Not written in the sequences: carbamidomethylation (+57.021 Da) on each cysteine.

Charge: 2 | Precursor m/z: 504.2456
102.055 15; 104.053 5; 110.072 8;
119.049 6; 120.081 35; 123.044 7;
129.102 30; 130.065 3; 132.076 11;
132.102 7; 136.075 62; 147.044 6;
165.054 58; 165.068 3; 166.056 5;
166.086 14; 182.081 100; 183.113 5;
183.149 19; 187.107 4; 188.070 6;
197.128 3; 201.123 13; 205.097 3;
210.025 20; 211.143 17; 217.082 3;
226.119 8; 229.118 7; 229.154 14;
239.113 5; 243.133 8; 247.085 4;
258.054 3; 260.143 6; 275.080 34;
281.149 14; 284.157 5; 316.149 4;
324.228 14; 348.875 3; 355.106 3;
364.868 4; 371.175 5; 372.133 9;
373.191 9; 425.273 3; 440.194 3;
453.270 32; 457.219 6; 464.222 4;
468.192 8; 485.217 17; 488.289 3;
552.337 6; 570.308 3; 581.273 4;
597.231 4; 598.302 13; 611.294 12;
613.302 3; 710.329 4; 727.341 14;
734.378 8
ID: NCPIIEVY (near certain)
PTMs: only the fixed ones
Molecular formula: C45H70N10O14S
Theoretical neutral mass: 1006.4794 Da
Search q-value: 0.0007
Taxon: Homo sapiens
Order taken from the database: N1-C2
Fragment matches:
102.055 15 (imm E); 104.053 5 (?); 110.072 8 (?);
119.049 6 (?); 120.081 35 (?); 123.044 7 (?);
129.102 30 (?); 130.065 3 (?); 132.076 11 (?);
132.102 7 (?); 136.075 62 (imm Y); 147.044 6 (?);
165.054 58 (?); 165.068 3 (?); 166.056 5 (?);
166.086 14 (?); 182.081 100 (y1+); 183.113 5 (?);
183.149 19 (?); 187.107 4 (?); 188.070 6 (?);
197.128 3 (?); 201.123 13 (?); 205.097 3 (?);
210.025 20 (?); 211.143 17 (?); 217.082 3 (?);
226.119 8 (?); 229.118 7 (?); 229.154 14 (?);
239.113 5 (?); 243.133 8 (?); 247.085 4 (a2+);
258.054 3 (b2-NH3+); 260.143 6 (?); 275.080 34 (b2+);
281.149 14 (y2+); 284.157 5 (?); 316.149 4 (?);
324.228 14 (int(PII)); 348.875 3 (?); 355.106 3 (b3-NH3+);
364.868 4 (?); 371.175 5 (int(CPI)); 372.133 9 (b3+);
373.191 9 (?); 425.273 3 (?); 440.194 3 (?);
453.270 32 (int(PIIE)); 457.219 6 (a4+); 464.222 4 (?);
468.192 8 (b4-NH3+); 485.217 17 (b4+); 488.289 3 (?);
552.337 6 (int(PIIEV)); 570.308 3 (a5+); 581.273 4 (b5-NH3+);
597.231 4 (?); 598.302 13 (b5+); 611.294 12 (?);
613.302 3 (?); 710.329 4 (?); 727.341 14 (b6+);
734.378 8 (?)

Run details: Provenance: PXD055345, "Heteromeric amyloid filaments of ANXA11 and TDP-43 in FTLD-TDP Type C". Sample from Homo sapiens. Sample conditions: material: prefrontal cortex, sarkosyl-insoluble filament extract; clinical group: FTLD-TDP type C; extract: sarkosyl-insoluble, chymotrypsin digest; fraction: 1. For digestion, chymotrypsin was used. Which instrument and fragmentation? Q Exactive Plus and HCD.